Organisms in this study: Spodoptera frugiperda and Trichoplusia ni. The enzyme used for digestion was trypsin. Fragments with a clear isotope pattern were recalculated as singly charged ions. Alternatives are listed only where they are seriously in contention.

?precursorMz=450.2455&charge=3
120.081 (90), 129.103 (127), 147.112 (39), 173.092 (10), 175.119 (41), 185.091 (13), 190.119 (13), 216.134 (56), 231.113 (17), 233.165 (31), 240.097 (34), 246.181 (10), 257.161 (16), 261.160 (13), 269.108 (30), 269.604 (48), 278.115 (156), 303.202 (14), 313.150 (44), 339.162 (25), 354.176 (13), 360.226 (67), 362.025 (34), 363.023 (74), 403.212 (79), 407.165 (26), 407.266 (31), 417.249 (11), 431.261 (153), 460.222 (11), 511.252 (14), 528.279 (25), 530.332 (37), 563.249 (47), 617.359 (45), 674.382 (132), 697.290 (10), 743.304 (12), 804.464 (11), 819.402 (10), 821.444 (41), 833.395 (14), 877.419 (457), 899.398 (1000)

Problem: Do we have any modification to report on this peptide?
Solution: No.

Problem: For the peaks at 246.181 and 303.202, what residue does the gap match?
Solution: The difference is 57.021, which corresponds to glycine (G), residue mass 57.021.

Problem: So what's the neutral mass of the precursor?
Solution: Multiplying (m/z − 1.00728) by 3 gives a neutral mass of 1347.715 Da.

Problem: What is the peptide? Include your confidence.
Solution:
1. SKPSQFGSVAGGVK	very high

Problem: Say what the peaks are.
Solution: 147.112 = y1 +K | 246.181 = y2 +V | 303.202 = y3 +G | 360.226 = y4 +G | 431.261 = y5 +A | 530.332 = y6 +V | 617.359 = y7 +S | 674.382 = y8 +G | 821.444 = y9 +F | 216.134 = b2 +SK | 528.279 = b5 +PSQ | 819.402 = b8 +FGS | 129.103 = y1-H2O | 511.252 = b5-NH3 | 313.150 = internal PSQ | 460.222 = internal PSQF | 120.081 = imm(F)

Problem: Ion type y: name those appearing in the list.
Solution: y1, y2, y3, y4, y5, y6, y7, y8 and y9.

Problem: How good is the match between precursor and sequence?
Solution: The error is 0.0 ppm relative to the theoretical m/z of 450.2455.

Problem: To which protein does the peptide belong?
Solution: Disks large-associated protein 5 (LOC113498094, A0A7E5VZM5, Trichoplusia ni), residues 20 to 33.

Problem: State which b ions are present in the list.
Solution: b2, b5 and b8.